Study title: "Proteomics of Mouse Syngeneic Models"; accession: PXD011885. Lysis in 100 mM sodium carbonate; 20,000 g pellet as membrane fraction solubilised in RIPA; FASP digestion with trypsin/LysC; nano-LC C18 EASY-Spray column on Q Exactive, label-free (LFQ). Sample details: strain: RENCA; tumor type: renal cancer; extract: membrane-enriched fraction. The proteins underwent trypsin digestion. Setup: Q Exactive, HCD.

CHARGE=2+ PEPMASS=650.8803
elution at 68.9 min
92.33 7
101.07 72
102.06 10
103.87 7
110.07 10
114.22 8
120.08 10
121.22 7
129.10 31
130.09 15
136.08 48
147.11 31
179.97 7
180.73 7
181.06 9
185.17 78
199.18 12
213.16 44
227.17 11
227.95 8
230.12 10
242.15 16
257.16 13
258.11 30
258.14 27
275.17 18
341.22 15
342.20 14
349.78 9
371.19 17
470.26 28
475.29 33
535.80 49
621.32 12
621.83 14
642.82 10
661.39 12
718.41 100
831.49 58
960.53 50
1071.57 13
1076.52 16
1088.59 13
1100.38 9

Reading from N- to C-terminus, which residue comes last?
The residue is lysine (K).

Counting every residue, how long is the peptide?
12 residues.

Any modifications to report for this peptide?
No, none.

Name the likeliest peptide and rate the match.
{"VLQELGSVTVQK": "secure, 99%"}

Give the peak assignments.
101.07 [immonium Q], 102.06 [immonium E], 129.10 [y1-H2O], 130.09 [y1-NH3], 147.11 [y1], 185.17 [a2], 213.16 [b2], 230.12 [QE-CO internal], 242.15 [LQ internal], 257.16 [y2-H2O], 258.11 [QE internal], 258.14 [y2-NH3], 275.17 [y2], 341.22 [b3], 371.19 [LQE internal], 470.26 [b4], 475.29 [y4], 535.80 [y10-H2O++], 661.39 [y6], 718.41 [y7], 831.49 [y8], 960.53 [y9], 1071.57 [y10-NH3], 1088.59 [y10]

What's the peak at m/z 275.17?
The peak at m/z 275.17 is y2: the last 2 residues (QK), charge 1+.